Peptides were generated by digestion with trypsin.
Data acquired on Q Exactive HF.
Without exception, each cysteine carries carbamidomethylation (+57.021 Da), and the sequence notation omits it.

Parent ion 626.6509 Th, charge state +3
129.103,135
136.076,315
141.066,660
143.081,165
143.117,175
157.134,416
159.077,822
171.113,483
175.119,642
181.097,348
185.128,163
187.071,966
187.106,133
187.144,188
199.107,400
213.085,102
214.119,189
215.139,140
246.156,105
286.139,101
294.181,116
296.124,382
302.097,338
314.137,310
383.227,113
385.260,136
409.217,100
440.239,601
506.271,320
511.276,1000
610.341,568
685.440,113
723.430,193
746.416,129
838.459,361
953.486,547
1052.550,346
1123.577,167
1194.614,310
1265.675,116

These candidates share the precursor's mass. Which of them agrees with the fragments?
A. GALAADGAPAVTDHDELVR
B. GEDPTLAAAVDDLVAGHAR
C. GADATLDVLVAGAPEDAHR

The answer is B. b and y ions that find a matching peak: 1 for A, 14 for B and 1 for C.

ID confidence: high, 99%
Peak assignments:
511.276  y5
187.071  b2
159.077  a2
175.119  y1
440.239  y4
610.341  y6
953.486  y9
171.113  internal AV
157.134  internal LA-CO
199.107  internal PT
296.124  internal DPT-H2O
838.459  y8
181.097  internal PT-H2O
1052.550  y10
302.097  b3
314.137  internal DPT
1194.614  y12
723.430  y7
214.119  internal AAA
187.144  internal TL-CO
143.117  internal AV-CO
1123.577  y11
143.081  internal AA
185.128  internal LA
215.139  internal TL
1265.675  y13
383.227  internal PTLA
246.156  y2
286.139  internal AVD